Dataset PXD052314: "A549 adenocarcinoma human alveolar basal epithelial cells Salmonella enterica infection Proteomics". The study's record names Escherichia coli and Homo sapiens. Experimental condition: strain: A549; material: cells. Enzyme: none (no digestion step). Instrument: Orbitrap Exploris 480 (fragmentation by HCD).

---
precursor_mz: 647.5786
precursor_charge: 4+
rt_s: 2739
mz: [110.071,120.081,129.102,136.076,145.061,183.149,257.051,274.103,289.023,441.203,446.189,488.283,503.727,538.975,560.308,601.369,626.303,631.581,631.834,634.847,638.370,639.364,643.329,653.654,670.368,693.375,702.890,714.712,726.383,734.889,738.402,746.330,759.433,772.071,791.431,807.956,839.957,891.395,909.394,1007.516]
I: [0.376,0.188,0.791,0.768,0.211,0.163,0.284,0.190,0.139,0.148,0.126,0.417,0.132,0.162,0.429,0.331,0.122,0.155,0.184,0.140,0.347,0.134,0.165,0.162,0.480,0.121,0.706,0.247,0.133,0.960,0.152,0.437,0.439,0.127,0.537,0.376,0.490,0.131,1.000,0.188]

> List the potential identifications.
* SGETAKGDYPLEAVRM[Oxidation]QHLIARE (0.99)

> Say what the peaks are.
909.394 [b9+] | 734.889 [y12++] | 136.076 [imm(Y)] | 702.890 [y12-CH4SO++] | 791.431 [y13++] | 839.957 [y14++] | 670.368 [y11++] | 759.433 [y13-CH4SO++] | 746.330 [b8+] | 560.308 [y14+++] | 488.283 [y4+] | 807.956 [y14-CH4SO++] | 110.071 [imm(H)] | 638.370 [y11-CH4SO++] | 601.369 [y5+] | 714.712 [y18+++] | 145.061 [b2+] | 274.103 [b3+] | 1007.516 [y17++] | 631.834 [prec-CH4SO++++ M+1] | 643.329 [prec-NH3++++] | 631.581 [prec-CH4SO++++] | 634.847 [y10++] | 503.727 [b10++] | 772.071 [y20+++] | 446.189 [b5+]

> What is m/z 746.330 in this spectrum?
The m/z 746.330 peak is b8+, meaning the first 8 residues (SGETAKGD), charge 1+.

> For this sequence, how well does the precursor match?
Error in ppm: -0.3 (calculated m/z 647.5788).

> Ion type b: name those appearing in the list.
b2, b3, b5, b8, b9 and b10.